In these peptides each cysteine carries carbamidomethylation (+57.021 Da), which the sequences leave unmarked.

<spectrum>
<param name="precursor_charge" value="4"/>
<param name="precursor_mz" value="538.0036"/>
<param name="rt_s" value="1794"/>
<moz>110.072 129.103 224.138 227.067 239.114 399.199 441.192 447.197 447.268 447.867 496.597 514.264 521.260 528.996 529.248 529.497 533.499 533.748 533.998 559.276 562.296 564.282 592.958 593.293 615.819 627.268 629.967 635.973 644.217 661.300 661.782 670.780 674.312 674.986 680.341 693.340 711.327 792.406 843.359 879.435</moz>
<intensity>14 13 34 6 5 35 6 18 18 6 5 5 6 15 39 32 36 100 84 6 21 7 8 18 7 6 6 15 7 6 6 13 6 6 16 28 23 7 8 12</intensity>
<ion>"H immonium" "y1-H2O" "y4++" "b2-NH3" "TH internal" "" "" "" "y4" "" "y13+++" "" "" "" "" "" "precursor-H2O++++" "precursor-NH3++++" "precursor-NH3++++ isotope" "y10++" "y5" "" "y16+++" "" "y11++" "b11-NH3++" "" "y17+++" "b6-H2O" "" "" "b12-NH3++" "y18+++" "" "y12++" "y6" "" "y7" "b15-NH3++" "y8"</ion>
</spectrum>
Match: QDESSDKEITHSVMDSGRK
Probability: 99%
Share of listed intensity explained: 67% | Cleavages seen: 12 of 18 | Source protein: Protein DDI1 homolog 1 (DDI1, Q8WTU0) | Taxon: Homo sapiens | Residues the ladder does not order: S4-D6, T10-H11, S16-K19

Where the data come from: The analysed material came from Homo sapiens. Fragmentation: HCD.